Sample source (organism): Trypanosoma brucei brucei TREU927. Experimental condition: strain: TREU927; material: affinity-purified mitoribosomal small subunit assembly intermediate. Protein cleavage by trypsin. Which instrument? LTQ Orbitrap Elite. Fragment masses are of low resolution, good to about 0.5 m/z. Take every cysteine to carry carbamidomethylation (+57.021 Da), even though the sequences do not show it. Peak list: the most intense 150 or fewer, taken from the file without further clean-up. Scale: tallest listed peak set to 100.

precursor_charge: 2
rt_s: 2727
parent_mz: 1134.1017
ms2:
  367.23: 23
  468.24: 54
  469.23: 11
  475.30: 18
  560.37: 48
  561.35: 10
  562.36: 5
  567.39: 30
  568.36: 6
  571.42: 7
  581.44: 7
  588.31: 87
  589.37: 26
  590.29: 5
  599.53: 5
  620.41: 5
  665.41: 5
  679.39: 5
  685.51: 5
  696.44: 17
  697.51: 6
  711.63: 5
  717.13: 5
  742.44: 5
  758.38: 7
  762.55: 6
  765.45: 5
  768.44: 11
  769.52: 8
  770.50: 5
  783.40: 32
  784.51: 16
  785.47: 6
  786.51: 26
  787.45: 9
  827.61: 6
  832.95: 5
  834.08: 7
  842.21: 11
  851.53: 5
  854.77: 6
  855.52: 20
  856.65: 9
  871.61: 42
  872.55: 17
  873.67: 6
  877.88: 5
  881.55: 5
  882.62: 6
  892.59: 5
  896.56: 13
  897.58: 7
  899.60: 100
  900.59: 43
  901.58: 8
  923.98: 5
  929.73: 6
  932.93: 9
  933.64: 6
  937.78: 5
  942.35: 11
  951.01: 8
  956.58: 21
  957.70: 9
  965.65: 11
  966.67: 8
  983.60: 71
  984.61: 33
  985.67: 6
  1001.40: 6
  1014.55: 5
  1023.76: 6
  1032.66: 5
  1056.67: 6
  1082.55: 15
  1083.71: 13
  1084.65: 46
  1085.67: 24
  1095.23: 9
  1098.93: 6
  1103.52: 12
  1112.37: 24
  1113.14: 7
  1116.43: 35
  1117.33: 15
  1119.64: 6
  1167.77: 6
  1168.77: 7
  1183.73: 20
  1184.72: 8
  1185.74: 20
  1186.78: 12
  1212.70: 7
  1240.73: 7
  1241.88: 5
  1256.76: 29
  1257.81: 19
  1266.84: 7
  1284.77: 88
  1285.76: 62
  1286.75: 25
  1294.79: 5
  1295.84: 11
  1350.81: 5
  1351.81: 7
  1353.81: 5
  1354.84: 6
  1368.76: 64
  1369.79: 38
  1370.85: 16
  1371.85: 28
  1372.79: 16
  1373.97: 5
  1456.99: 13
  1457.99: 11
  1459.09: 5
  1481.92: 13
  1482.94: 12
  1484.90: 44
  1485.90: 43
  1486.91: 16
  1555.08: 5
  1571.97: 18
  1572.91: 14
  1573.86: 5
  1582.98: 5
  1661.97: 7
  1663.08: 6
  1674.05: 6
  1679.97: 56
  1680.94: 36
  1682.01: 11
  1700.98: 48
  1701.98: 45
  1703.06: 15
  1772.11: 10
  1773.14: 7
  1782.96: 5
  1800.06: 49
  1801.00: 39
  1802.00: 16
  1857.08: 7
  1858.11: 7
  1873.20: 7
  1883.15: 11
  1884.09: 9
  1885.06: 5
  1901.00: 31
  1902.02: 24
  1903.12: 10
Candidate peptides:
  RSSSGLPTIGQTVSLSEVTYGK [99%]
Modifications: none
Chemical formula: C97H163N27O35
Precursor mass error: +3.7 ppm
Share of listed intensity explained: 74%
Cleavages seen: 15 of 21
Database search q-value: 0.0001
Protein: 50S ribosomal protein L2, putative (Tb05.27M3.500, Q57Z57)
Protein's organism: Trypanosoma brucei
Measured neutral mass: 2266.189 Da
Annotation:
  367.23 y3
  468.24 y4
  567.39 y5
  696.44 y6
  783.40 y7
  896.56 y8
  983.60 y9
  1082.55 y10
  1183.73 y11
  1368.76 y13
  1481.92 y14
  1582.98 y15
  1679.97 y16
  475.30 b5
  588.31 b6
  685.51 b7
  786.51 b8
  899.60 b9
  956.58 b10
  1084.65 b11
  1185.74 b12
  1284.77 b13
  1371.85 b14
  1484.90 b15
  1571.97 b16
  1700.98 b17
  1800.06 b18
  1901.00 b19
  679.39 y6-NH3
  765.45 y7-H2O
  965.65 y9-H2O
  1294.79 y12-NH3
  1350.81 y13-H2O
  1351.81 y13-NH3
  1661.97 y16-H2O
  571.42 b6-NH3
  768.44 b8-H2O
  881.55 b9-H2O
  882.62 b9-NH3
  1167.77 b12-H2O
  1266.84 b13-H2O
  1353.81 b14-H2O
  1354.84 b14-NH3
  1782.96 b18-NH3
  1883.15 b19-H2O
  560.37 a6
  871.61 a9
  1256.76 a13
  469.23 y4 isotope
  568.36 y5 isotope
  589.37 b6 isotope
  697.51 y6 isotope
  784.51 y7 isotope
  787.45 b8 isotope
  897.58 y8 isotope
  900.59 b9 isotope
  957.70 b10 isotope
  966.67 y9-H2O isotope
  984.61 y9 isotope
  1083.71 y10 isotope
  1085.67 b11 isotope
  1184.72 y11 isotope
  1186.78 b12 isotope
  1285.76 b13 isotope
  1369.79 y13 isotope
  1372.79 b14 isotope
  1482.94 y14 isotope
  1485.90 b15 isotope
  1572.91 b16 isotope
  1663.08 y16-H2O isotope
  1680.94 y16 isotope
  1701.98 b17 isotope
  1801.00 b18 isotope
  1902.02 b19 isotope